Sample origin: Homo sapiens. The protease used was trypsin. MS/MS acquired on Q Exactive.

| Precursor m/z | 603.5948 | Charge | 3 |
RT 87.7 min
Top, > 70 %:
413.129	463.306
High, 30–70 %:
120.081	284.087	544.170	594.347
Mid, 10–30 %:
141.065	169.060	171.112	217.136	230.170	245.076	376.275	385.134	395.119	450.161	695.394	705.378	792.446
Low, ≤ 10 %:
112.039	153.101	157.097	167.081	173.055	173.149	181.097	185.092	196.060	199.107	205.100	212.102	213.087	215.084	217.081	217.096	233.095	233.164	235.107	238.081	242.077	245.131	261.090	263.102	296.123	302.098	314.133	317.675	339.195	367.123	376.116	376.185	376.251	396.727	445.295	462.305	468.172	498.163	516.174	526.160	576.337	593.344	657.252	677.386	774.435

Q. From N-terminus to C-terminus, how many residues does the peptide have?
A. 13 residues in total.

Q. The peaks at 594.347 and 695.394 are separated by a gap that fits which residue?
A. Observed difference: 101.047. Matching residue: threonine (T). Residue mass: 101.048.

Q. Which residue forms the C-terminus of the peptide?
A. Lysine, K.

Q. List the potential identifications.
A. [Acetyl]-S[Phospho]GDEMIFDPTMSK[TMT6plex]
Match confidence: 99%

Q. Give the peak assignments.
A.
y1	376.275
y2	463.306
y3	594.347
y4	695.394
y5	792.446
y5^2	396.727
y2-H2O	445.295
y3-H2O	576.337
y4-H2O	677.386
y4-H2O^2	339.195
y5-H2O	774.435
b2-H3PO4	169.060
b3-H3PO4	284.087
b4-H3PO4	413.129
b5-H3PO4	544.170
b6-H3PO4	657.252
internal PT-CO	171.112
internal GD	173.055
internal PT-H2O	181.097
internal DP-CO	185.092
internal PT	199.107
internal TM-CO	205.100
internal DP	213.087
internal TM-H2O	215.084
internal DE-CO	217.081
internal MI-CO	217.136
internal TM	233.095
internal FD-CO	235.107
internal DE	245.076
internal MI	245.131
internal EM	261.090
internal FD	263.102
internal DPT-H2O	296.123
internal GDE	302.098
internal DPT	314.133
internal DEM	376.116
internal IFD	376.185
imm. F	120.081
cleaved tag	230.170

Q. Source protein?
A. Eukaryotic translation initiation factor 2 subunit 2 (EIF2S2, P20042), residues 2 to 14.